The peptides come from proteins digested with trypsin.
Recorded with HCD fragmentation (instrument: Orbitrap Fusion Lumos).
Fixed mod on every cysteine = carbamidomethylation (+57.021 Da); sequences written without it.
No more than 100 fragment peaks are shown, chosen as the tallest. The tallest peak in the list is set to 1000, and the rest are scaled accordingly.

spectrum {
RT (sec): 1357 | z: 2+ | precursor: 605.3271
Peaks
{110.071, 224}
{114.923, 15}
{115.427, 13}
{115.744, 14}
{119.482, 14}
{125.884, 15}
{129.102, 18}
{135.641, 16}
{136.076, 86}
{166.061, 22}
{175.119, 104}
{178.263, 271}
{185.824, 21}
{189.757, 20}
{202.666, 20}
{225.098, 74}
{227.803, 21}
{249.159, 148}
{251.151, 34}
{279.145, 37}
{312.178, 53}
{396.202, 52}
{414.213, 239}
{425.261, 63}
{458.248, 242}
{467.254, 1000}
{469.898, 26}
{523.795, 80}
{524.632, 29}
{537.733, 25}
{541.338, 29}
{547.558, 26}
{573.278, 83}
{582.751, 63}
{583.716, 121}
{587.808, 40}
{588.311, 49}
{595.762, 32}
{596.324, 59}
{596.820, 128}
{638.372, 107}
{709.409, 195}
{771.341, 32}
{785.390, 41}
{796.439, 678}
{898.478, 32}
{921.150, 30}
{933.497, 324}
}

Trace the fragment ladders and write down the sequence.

The precursor at m/z 605.3271, charge 2+, has a neutral mass of 1208.640 Da.

For the y series, read from the C-terminus and start from water plus a proton (19.018):
y1 175.119: +156.101 = R
y2 312.178: +137.059 = H
y3 425.261: +113.083 = L/I
y5 638.372: +213.111 = perhaps G + R, or N + V (order unknown)
y6 709.409: +71.037 = A
y7 796.439: +87.030 = S
y8 933.497: +137.058 = H
Difference between MH+ and the last y ion: 276.15 = perhaps L/I + Y (order unknown)

Stepping through the b ions from the N-terminus, beginning from a proton (1.007):
b? 414.213: +413.206 = residues not identified by this step
b? 785.390: +371.177 = residues not identified by this step
b? 898.478: +113.088 = L/I
Final b -> MH+ less water: 293.16 = perhaps H + R (order unknown)

Reading, N- to C-terminus: [gap 276.15]HSA[gap 213.111]LHR (unresolved stretches are given as masses). L = Leu or Ile.

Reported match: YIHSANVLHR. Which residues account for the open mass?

The gap of 276.15 is YI, calculated 276.147.
The gap of 213.111 is NV, calculated 213.111.
The whole peptide comes to 1208.641 Da, against 1208.640 measured.

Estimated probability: 0.99
Fragment matches: 110.071 imm(H), 136.076 imm(Y), 175.119 y1, 225.098 internal-HS, 249.159 a2, 251.151 internal-IH, 312.178 y2, 396.202 b3-H2O, 414.213 b3, 425.261 y3, 458.248 y8-H2O²⁺, 467.254 y8²⁺, 523.795 y9²⁺, 596.324 precursor-H2O²⁺, 638.372 y5, 709.409 y6, 785.390 b7, 796.439 y7, 898.478 b8, 933.497 y8